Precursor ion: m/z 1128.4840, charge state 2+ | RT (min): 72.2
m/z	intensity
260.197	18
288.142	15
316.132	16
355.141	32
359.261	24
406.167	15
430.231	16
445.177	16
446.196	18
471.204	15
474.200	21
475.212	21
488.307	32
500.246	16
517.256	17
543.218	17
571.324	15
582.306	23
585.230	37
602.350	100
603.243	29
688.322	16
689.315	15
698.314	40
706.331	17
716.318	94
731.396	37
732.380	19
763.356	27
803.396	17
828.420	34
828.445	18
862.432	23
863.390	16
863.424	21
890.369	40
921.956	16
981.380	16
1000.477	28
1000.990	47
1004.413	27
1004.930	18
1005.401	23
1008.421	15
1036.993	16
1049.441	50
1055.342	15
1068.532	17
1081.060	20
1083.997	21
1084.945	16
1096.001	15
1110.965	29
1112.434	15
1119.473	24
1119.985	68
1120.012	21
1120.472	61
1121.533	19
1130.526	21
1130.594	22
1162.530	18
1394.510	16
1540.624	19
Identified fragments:
260.197,y2
359.261,y3
474.200,b4
488.307,y4
585.230,b5-18
602.350,y5
603.243,b5
698.314,b6-18
716.318,b6
731.396,y6
862.432,y7
890.369,b7
1004.413,b8
1049.441,y16^2
1119.473,precursor-18^2
1119.985,precursor-17^2
1394.510,b11
1540.624,y12
ID: GTWEELC[+71.0371]NSC[+71.0371]EMENEVLK
Probability: 99%
Next best: none
Theoretical neutral mass: 2254.9545 Da
Error: -0.4 ppm
Explained intensity: 43%
Cleavages seen: 12 of 17
Protein: Fatty acid CoA ligase Acsl3 (ACSL3, O95573)
Protein positions: 643-660
Taxon: Homo sapiens
Order not shown by the fragments: G1-T2, W3-E4, S9-E11, L17-K18

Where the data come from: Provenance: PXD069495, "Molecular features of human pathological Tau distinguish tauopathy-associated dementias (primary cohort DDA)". organism=Homo sapiens. Sample conditions: material: cerebral cortex; clinical group: chronic traumatic encephalopathy; extract: sarkosyl-insoluble fraction. The digesting enzyme was trypsin. Recorded on timsTOF Pro.